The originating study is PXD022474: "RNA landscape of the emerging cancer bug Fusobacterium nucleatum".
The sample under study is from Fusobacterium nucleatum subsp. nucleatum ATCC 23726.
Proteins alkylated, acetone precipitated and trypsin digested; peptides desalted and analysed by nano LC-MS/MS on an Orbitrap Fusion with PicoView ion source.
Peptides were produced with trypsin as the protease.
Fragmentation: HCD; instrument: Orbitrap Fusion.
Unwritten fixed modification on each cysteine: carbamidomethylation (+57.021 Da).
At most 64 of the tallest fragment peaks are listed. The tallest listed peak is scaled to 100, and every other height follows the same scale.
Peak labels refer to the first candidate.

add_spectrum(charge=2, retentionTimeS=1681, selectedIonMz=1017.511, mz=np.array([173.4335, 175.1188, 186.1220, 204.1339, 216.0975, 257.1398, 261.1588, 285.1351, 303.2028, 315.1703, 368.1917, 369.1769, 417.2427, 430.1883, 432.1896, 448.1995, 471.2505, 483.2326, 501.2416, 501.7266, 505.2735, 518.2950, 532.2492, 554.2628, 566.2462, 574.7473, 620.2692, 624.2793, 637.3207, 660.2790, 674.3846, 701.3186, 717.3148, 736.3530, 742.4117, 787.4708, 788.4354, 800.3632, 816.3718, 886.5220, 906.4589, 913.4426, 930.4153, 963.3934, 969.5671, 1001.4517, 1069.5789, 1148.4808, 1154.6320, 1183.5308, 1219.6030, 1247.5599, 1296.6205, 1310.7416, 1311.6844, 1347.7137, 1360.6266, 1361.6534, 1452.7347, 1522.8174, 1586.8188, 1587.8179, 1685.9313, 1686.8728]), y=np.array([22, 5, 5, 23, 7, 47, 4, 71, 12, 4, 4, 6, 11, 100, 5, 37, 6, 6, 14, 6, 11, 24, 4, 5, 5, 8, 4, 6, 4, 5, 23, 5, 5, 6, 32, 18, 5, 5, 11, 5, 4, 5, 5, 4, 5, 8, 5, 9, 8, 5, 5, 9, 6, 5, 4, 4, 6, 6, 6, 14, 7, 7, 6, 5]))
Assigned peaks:
| m/z | ion |
|---|---|
| 204.1339 | y2 |
| 303.2028 | y3 |
| 417.2427 | y4 |
| 518.2950 | y5 |
| 674.3846 | y7 |
| 787.4708 | y8 |
| 1586.8188 | y16 |
| 285.1351 | b2 |
| 448.1995 | b3 |
| 660.2790 | b5 |
| 816.3718 | b7 |
| 930.4153 | b8 |
| 1001.4517 | b9 |
| 1148.4808 | b10 |
| 574.7473 | b10^2 |
| 1247.5599 | b11 |
| 624.2793 | b11^2 |
| 1360.6266 | b12 |
| 186.1220 | y2-H2O |
| 1310.7416 | y14-CH4SO |
| 1522.8174 | y16-CH4SO |
| 430.1883 | b3-H2O |
| 1452.7347 | b14-CH4SO |
| 257.1398 | a2 |
| 216.0975 | internal TN |
| 369.1769 | internal PDGV |
| 432.1896 | internal VNAM(+15.99) |
| 1587.8179 | y16 13C |
Interpretation: HFYPDGVNAM(+15.99)VIGVTNVGK
Confidence: 99%
Formula: C91H140N24O27S
Share of listed intensity explained: 68%
Source protein: Ribosome biogenesis GTPase YqeH (yqeH, D5RCM8)
Protein positions: 154-172
Precursor neutral mass: 2033.007 Da
Stretches of unproven order: H1-F2, P4-D5, G6-V7, G13-V14, G18-K19